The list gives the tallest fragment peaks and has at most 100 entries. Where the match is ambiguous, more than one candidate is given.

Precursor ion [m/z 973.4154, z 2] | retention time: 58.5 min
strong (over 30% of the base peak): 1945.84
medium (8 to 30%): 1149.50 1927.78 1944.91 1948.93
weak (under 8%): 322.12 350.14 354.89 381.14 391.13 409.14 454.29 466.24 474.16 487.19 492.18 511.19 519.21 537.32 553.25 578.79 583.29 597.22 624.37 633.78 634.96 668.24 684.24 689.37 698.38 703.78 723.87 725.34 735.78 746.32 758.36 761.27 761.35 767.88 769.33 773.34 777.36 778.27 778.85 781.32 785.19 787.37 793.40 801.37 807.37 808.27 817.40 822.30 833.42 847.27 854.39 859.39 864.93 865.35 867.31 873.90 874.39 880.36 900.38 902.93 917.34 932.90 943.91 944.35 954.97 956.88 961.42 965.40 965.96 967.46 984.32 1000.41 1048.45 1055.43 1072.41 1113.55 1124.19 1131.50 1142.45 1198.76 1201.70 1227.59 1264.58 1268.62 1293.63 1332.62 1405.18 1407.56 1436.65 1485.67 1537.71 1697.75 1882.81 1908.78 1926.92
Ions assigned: 553.25 [y5], 787.37 [y7 +SF], 874.39 [y8 +S], 961.42 [y9 +S], 1048.45 [y10 +S], 1149.50 [y11 +T], 1436.65 [y14 +SSL], 1537.71 [y15 +T], 409.14 [b4], 597.22 [b6 +TS], 684.24 [b7 +S], 1131.50 [y11-18], 391.13 [b4-18], 492.18 [b5-18], 880.36 [b9-18]
Putative IDs:
#1 M(+15.99)SSSTSSLTSSSSFSDGFK (0.99)
PTMs: oxidation on M1; Chemical formula: C79H124N20O35S; Calculated mass: 1944.8259 Da; Matched intensity: 16%; Protein match: Protein TANC1 (TANC1, Q9C0D5); Position in protein: 1675-1693; Neutral mass: 1944.816 Da

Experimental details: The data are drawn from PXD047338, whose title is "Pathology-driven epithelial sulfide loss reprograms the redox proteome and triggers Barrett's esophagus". The sample is from Homo sapiens. Enzyme: trypsin. Acquisition instrument: timsTOF Pro 2.